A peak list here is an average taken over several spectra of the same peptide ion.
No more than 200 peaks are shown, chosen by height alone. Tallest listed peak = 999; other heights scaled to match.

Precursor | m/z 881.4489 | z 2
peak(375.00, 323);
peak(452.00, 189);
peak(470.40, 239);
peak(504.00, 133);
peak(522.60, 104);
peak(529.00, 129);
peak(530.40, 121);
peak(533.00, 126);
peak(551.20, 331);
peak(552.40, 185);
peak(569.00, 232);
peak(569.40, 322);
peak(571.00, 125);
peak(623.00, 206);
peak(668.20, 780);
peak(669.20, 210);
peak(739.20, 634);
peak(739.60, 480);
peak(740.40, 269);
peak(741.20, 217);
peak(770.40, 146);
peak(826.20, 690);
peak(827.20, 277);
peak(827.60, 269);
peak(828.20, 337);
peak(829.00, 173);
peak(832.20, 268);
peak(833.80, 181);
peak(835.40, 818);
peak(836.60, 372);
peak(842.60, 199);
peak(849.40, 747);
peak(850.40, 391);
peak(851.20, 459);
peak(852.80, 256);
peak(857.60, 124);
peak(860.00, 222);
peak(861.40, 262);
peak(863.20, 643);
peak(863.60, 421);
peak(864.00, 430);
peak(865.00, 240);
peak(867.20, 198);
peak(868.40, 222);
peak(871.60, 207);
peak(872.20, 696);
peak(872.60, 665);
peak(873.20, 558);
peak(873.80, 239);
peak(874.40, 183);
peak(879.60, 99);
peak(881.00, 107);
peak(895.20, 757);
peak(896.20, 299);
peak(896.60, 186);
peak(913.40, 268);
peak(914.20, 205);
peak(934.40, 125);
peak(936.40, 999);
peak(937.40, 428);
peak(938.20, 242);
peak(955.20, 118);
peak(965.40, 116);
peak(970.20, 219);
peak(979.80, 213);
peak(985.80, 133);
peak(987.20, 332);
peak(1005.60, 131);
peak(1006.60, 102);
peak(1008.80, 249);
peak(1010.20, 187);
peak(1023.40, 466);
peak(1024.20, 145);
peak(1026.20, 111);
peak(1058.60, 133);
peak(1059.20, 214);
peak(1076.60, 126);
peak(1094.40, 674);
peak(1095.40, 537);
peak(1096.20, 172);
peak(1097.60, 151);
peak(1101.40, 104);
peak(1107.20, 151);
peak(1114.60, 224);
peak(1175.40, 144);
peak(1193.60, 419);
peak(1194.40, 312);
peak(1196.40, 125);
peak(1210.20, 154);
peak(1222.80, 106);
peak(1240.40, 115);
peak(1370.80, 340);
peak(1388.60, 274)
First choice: Q(pyro)ASVTVVASSPETFDLK, very strong, 99%
Formula: C78H124N18O28; Explained intensity: 35%; Bonds covered: 7 of 16
Interpreted peaks: 375.00 [y_3], 849.40 [y_7], 936.40 [y_8], 1023.40 [y_9], 1094.40 [y_10], 1193.60 [y_11], 569.40 [b_6], 668.20 [b_7], 739.20 [b_8], 913.40 [b_10], 1240.40 [b_13], 452.00 [b_5-H2O], 551.20 [b_6-H2O], 826.20 [b_9 or y_16++], 872.20 [precursor-H2O++], 669.20 [b_7 M+1], 850.40 [y_7 M+1], 937.40 [y_8 M+1], 1095.40 [y_10 M+1], 1194.40 [y_11 M+1]

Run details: Sample: Danio rerio. Spectra were acquired by CID fragmentation. Fragment masses are of low resolution, good to about 0.5 m/z.